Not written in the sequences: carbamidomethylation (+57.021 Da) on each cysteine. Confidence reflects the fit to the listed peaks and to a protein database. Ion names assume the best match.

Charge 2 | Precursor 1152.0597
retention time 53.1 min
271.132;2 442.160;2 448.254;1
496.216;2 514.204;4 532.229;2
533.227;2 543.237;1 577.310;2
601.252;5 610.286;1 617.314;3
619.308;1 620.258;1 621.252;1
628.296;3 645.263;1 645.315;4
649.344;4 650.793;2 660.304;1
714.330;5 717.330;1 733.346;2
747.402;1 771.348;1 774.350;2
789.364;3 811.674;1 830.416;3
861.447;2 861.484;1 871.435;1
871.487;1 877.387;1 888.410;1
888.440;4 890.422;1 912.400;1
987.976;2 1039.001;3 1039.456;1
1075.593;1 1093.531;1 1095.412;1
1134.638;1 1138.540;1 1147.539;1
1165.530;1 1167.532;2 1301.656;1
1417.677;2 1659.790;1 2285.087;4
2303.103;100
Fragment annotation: 448.254 y4; 532.229 b5; 577.310 y5; 645.315 b6; 714.330 b7-H2O; 747.402 y7; 771.348 b8-H2O; 789.364 b8; 888.440 b9; 1147.539 b11-H2O; 1165.530 b11; 1301.656 y11
Likeliest peptide: IDTSDLSGVNYDYIVAEAVMK
Confidence: fairly high
Modifications: none | Molecular formula: C101H159N23O36S | Calculated monoisotopic mass: 2302.1039 Da | Error: +0.4 ppm | Share of listed intensity explained: 13% | Backbone bonds with an ion: 9 of 20 | Protein match: Phosphate transport system permease protein PstA (pstA, A0A0H3C480) | Residues: 78-98 | Organism: Caulobacter vibrioides | Observed mass: 2302.105 Da | Residues the ladder does not order: I1-D5, S7-G8, D12-I14, V15-A16, A18-K21

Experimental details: Taxonomy: Caulobacter vibrioides NA1000. Conditions of this sample: strain: NA1000; medium: PYE. The protease here was trypsin. The instrument was timsTOF Pro.